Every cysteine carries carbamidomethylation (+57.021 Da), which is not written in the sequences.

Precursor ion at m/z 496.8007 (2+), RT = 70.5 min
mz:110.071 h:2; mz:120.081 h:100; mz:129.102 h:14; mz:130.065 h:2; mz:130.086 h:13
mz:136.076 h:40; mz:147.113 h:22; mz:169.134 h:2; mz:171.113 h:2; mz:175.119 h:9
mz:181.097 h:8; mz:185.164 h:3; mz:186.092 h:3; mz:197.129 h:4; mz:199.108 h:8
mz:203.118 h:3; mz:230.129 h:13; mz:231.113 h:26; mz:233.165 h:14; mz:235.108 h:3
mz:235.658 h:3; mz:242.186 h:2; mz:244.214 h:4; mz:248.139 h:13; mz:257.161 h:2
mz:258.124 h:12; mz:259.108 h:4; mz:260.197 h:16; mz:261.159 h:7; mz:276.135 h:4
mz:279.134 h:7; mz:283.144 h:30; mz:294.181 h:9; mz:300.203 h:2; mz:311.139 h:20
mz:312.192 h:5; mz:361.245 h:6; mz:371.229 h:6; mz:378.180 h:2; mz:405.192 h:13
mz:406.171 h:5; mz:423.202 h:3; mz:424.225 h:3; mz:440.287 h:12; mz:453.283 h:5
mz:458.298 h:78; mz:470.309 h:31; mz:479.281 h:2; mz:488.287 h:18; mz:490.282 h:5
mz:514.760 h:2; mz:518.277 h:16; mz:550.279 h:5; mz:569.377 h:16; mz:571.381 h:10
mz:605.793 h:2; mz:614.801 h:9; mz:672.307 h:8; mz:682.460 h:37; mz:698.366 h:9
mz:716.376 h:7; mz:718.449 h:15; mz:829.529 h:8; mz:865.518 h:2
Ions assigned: 120.081 [immonium F], 136.076 [immonium Y], 169.134 [internal VP-28], 175.119 [y1], 197.129 [internal VP], 233.165 [internal FL-28], 235.658 [y4^2], 257.161 [y2-17], 261.159 [internal FL], 283.144 [a2], 311.139 [b2], 424.225 [b3], 453.283 [y4-17], 470.309 [y4], 488.287 [parent-17^2], 569.377 [y5], 682.460 [y6], 829.529 [y7]
Peptide: YFLVPVVR
How sure: secure, 98%
PTMs: none
Calculated monoisotopic mass: 991.5855 Da
Cleavages seen: 5 of 7
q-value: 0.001
Species: Entamoeba histolytica
Neutral mass: 991.587 Da
Residues whose order the peaks leave open: P5-V7

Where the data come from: The material is from Entamoeba histolytica HM-1:IMSS. Recorded for this sample: strain: HM-1:IMSS; material: trophozoites; genotype: HA-EhRacM overexpression; treatment: DSP crosslinking; medium: BIS medium; extract: anti-HA co-immunoprecipitation eluate. Digest: trypsin. Note that the instrument was Orbitrap Fusion Lumos.